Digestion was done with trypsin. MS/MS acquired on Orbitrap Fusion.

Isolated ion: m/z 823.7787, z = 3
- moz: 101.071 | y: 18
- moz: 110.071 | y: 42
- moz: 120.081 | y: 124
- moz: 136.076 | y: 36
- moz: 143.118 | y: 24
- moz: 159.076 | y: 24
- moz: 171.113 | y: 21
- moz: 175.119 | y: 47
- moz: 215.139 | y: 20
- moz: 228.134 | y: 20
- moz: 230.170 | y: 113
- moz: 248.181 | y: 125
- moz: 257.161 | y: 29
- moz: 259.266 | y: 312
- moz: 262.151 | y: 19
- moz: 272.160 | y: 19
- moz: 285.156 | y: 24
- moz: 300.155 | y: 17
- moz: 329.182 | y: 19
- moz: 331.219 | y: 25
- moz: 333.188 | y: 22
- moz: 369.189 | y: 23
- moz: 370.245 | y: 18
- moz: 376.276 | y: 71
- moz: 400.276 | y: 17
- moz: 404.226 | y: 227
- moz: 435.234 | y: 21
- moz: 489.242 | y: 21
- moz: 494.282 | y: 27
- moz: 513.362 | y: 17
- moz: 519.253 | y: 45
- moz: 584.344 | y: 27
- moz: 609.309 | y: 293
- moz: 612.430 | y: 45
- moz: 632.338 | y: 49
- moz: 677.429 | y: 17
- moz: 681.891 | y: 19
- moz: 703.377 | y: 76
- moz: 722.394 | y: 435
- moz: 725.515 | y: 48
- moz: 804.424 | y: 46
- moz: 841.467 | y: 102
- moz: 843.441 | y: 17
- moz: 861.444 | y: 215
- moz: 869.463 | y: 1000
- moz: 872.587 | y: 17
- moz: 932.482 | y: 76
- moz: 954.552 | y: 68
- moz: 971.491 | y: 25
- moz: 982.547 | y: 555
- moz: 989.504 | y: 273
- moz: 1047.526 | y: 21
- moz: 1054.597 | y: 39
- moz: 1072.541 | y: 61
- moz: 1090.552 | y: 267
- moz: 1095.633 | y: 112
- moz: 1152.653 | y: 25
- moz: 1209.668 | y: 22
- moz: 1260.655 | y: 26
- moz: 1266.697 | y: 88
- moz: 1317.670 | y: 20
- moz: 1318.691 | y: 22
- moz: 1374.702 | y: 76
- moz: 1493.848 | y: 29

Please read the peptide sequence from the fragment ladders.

Precursor at m/z 823.7787 and 3+, hence neutral mass 2468.314 Da.

We read the y series from the C-terminus, starting from water plus a proton (19.018):
y1 175.119: +156.101 = R
y2 262.151: +87.032 = S
y3 333.188: +71.037 = A
y4 404.226: +71.038 = A
y5 519.253: +115.027 = D
y6 632.338: +113.085 = L/I
y7 703.377: +71.039 = A
y8 804.424: +101.047 = T
y9 861.444: +57.020 = G
y10 932.482: +71.038 = A
y11 989.504: +57.022 = G
y12 1090.552: +101.048 = T
y14 1260.655: +170.103 = a gap consistent with A + V, or G + L/I
y15 1317.670: +57.015 = G
y16 1374.702: +57.032 = G
Gap between the last y ion and the whole peptide (MH+): 1094.62 = a gap of unknown composition

In the b series, reading runs from the N-terminus and begins at a proton (1.007):
b1 331.219: +330.212 = T with the terminal +229.16
b2 494.282: +163.063 = Y
b3 609.309: +115.027 = D
b4 722.394: +113.085 = L/I
b5 869.463: +147.069 = F
b6 982.547: +113.084 = L/I
b7 1095.633: +113.086 = L/I
b8 1152.653: +57.020 = G
b9 1209.668: +57.015 = G
b10 1266.697: +57.029 = G

Across the two ladders, b 1266.697 to the complement of y 1090.552: 113.08 = L/I

Assigned peptide [+229.1629]-TYDLFIIGGGITGAGTALDAASR, theoretical mass 2468.311 Da. The ladders do not distinguish L from I.

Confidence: 0.99
Annotation: 175.119: y1 | 262.151: y2 | 333.188: y3 | 404.226: y4 | 519.253: y5 | 632.338: y6 | 703.377: y7 | 804.424: y8 | 861.444: y9 | 932.482: y10 | 989.504: y11 | 1090.552: y12 | 1260.655: y14 | 1317.670: y15 | 1374.702: y16 | 331.219: b1 | 494.282: b2 | 609.309: b3 | 722.394: b4 | 869.463: b5 | 982.547: b6 | 1095.633: b7 | 1152.653: b8 | 1209.668: b9 | 1266.697: b10 | 843.441: y9-H2O | 971.491: y11-H2O | 1072.541: y12-H2O | 841.467: a5 | 954.552: a6 | 143.118: int. IG-CO | 159.076: int. TG | 171.113: int. IG | 215.139: int. IT | 228.134: int. IGG | 272.160: int. GIT | 285.156: int. IGGG | 300.155: int. ALD | 329.182: int. GGIT | 120.081: imm(F) | 136.076: imm(Y) | 230.170: intact tag